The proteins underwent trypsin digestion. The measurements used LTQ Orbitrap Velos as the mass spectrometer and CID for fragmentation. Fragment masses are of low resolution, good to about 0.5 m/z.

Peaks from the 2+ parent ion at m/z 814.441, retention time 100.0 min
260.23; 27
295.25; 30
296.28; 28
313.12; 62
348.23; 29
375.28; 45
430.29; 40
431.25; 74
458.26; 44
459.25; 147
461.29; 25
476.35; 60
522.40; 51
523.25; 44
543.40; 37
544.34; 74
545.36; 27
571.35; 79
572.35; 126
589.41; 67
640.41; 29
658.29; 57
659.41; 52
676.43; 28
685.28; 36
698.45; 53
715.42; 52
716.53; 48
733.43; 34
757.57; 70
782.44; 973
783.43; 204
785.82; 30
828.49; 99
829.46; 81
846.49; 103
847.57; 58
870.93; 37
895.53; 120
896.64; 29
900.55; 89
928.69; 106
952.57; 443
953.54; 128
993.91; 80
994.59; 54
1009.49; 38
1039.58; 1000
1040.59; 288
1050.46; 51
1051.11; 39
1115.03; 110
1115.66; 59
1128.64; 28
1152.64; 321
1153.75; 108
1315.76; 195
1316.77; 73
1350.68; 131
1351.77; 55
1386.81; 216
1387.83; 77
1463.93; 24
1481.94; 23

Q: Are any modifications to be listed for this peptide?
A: No, there is none to report.

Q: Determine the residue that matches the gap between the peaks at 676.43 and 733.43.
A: It works out to 57.00, which fits glycine (G) (residue mass 57.02).

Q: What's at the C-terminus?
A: Lysine, K.

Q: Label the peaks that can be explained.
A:
| m/z | ion |
|---|---|
| 260.23 | y2 |
| 295.25 | b3-H2O |
| 313.12 | b3 |
| 375.28 | y3 |
| 458.26 | b4-H2O |
| 459.25 | b4-NH3 |
| 476.35 | b4 |
| 522.40 | y4 |
| 571.35 | b5-H2O |
| 572.35 | b5-NH3 |
| 589.41 | b5 |
| 676.43 | b6 |
| 715.42 | b7-H2O |
| 733.43 | b7 |
| 782.44 | y6 |
| 783.43 | y6 isotope |
| 828.49 | b8-H2O |
| 846.49 | b8 |
| 847.57 | b8 isotope |
| 895.53 | y7 |
| 896.64 | y7 isotope |
| 952.57 | y8 |
| 953.54 | y8 isotope |
| 1039.58 | y9 |
| 1040.59 | y9 isotope |
| 1152.64 | y10 |
| 1153.75 | y10 isotope |
| 1315.76 | y11 |
| 1316.77 | y11 isotope |
| 1350.68 | b12-H2O |
| 1386.81 | y12 |
| 1387.83 | y12 isotope |
| 1463.93 | b13-H2O |

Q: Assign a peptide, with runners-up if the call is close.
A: QLAYISGLPYFDIK - 99%

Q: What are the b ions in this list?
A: b3, b4, b5, b6, b7 and b8.

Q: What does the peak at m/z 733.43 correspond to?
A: For m/z 733.43, the assignment is b7: the first 7 residues (QLAYISG), charge 1+.

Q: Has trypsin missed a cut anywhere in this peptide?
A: None were missed.

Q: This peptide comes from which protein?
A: Membrane lipoprotein (mhp640, Q5ZZR7, Mesomycoplasma hyopneumoniae), residues 214 to 227.